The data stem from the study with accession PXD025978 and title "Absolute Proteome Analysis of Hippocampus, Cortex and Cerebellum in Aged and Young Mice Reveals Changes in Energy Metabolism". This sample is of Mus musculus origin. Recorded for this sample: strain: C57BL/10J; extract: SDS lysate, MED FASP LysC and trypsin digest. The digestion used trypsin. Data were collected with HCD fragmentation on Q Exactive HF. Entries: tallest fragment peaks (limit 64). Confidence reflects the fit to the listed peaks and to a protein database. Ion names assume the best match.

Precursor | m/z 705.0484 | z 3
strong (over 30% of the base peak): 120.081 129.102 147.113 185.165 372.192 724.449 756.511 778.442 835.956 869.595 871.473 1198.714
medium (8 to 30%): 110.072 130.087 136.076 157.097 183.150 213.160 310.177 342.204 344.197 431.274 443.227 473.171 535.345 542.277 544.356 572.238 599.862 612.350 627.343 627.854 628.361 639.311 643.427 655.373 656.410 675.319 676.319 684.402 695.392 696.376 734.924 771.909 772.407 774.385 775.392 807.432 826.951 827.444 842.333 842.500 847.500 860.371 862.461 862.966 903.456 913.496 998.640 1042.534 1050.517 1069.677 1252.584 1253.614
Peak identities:
| m/z | ion |
|---|---|
| 147.113 | y1 |
| 628.361 | y5 |
| 842.500 | y7 |
| 627.854 | y10^2 |
| 684.402 | y11^2 |
| 734.924 | y12^2 |
| 778.442 | y13^2 |
| 835.956 | y14^2 |
| 871.473 | y15^2 |
| 372.192 | b3 |
| 443.227 | b4 |
| 129.102 | y1-H2O |
| 130.087 | y1-NH3 |
| 826.951 | y14-H2O^2 |
| 827.444 | y14-NH3^2 |
| 862.461 | y15-H2O^2 |
| 862.966 | y15-NH3^2 |
| 344.197 | a3 |
| 120.081 | imm(F) |
Proposed sequence: (pyro)-QFIADSTLRQQTLPRPMK - very high, 99%
PTMs: cyclisation to pyroglutamate on the N-terminus; Precursor mass error: +4.0 ppm; Explained intensity: 44%; Bond coverage: 9 of 17; From protein: Protein bassoon (Bsn, O88737); Position in protein: 2836-2853; Protein's organism: Mus musculus; Observed mass: 2112.123 Da; Residues whose order the peaks leave open: Q1-I3, R9-Q11, T12-L13, P14-M17
Probable co-eluting peptide: VLEAELLVLRQK (2+), giving b2 213.160, b3 342.204, y3 431.274, y4 544.356, y5 643.427, y6 756.511, y7 869.595, y8 998.640, y9 1069.677, y10 1198.714